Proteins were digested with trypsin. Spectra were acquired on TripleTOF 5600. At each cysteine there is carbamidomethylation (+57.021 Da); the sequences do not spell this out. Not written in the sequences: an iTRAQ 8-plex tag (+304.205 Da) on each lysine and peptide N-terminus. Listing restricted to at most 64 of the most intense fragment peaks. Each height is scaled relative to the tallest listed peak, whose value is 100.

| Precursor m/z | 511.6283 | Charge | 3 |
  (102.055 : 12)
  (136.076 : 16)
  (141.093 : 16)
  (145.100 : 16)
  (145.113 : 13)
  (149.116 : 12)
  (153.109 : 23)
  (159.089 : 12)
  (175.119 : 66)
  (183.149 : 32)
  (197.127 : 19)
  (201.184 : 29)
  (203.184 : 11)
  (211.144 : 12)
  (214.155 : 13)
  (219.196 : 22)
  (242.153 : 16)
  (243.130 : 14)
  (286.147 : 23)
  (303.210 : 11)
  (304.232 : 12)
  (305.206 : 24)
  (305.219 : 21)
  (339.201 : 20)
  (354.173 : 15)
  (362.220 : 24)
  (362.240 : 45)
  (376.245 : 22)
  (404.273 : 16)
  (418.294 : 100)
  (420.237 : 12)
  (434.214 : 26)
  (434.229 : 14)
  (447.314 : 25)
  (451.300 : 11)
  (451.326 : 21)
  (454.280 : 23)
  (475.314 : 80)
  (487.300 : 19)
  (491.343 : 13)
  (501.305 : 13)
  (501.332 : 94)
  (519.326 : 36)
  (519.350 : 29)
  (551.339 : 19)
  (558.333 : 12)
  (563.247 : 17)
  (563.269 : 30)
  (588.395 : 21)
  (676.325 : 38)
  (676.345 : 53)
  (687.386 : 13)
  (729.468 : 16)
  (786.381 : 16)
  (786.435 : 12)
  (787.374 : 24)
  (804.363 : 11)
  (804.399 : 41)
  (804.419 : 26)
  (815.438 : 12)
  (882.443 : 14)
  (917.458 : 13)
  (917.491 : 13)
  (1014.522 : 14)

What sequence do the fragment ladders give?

Precursor at m/z 511.6283 and 3+, hence neutral mass 1531.863 Da.

Reading the y ions from the C-terminus, with water plus a proton (19.018) as the start:
y1 175.119: +156.101 = R
y3 434.214: +259.095 = a gap, perhaps C(+57.02) + V, or M + Q
y4 563.269: +129.055 = E
y5 676.345: +113.076 = L/I
y6 804.399: +128.054 = Q
y7 917.491: +113.092 = L/I
Last y -> MH+ (whole peptide): 615.38 = a gap, left open

The b-ion series, read from the N-terminus, with a start of 1.007 (one proton):
b1 418.294: +417.287 = L/I with the terminal +304.21
b2 519.350: +101.056 = T
b4 729.468: +210.118 = a gap, perhaps L/I + P

From b 519.350, y 917.491 and the neutral mass: 97.04 = P

Sequence with mass gaps: LTPLQLE(259.095 Da)R. L is written for L/I.

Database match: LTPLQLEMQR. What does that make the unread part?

259.095 = MQ (calculated 259.099)
Calculated mass 1531.870 Da; observed 1531.863 Da.

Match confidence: 99%
Labelled peaks: [(102.055, "immonium E"), (175.119, "y1"), (286.147, "y2-NH3"), (339.201, "int PLQ"), (418.294, "b1"), (434.214, "y3"), (491.343, "a2"), (501.332, "b2-H2O"), (519.350, "b2"), (563.269, "y4"), (588.395, "a3"), (676.345, "y5"), (729.468, "b4"), (786.381, "y6-H2O"), (787.374, "y6-NH3"), (804.399, "y6"), (917.491, "y7"), (1014.522, "y8")]